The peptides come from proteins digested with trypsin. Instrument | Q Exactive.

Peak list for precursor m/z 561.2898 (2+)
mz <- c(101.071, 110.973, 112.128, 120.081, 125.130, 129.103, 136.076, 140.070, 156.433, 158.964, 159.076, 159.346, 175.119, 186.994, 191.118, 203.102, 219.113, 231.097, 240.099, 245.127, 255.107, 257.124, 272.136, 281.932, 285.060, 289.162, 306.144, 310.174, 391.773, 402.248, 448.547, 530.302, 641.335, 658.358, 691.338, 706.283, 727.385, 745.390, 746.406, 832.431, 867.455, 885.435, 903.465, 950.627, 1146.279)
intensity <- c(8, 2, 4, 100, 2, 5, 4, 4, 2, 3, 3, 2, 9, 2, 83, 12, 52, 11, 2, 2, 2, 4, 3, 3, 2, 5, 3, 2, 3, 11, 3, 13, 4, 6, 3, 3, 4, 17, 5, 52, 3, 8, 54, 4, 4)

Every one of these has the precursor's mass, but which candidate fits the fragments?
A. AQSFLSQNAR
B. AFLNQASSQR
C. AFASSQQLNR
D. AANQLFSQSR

C, i.e. AFASSQQLNR. Count of matched b and y ions: 1 for A, 3 for B, 9 for C and 2 for D.

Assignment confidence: 0.99
Peak annotations: [(175.119, "y1"), (289.162, "y2"), (402.248, "y3"), (530.302, "y4"), (658.358, "y5"), (745.390, "y6"), (832.431, "y7"), (903.465, "y8"), (219.113, "b2"), (641.335, "y5-NH3"), (727.385, "y6-H2O"), (272.136, "b3-H2O"), (191.118, "a2"), (159.076, "int(AS)"), (257.124, "int(QQ)"), (306.144, "int(FAS)"), (101.071, "Imm-Q"), (120.081, "Imm-F")]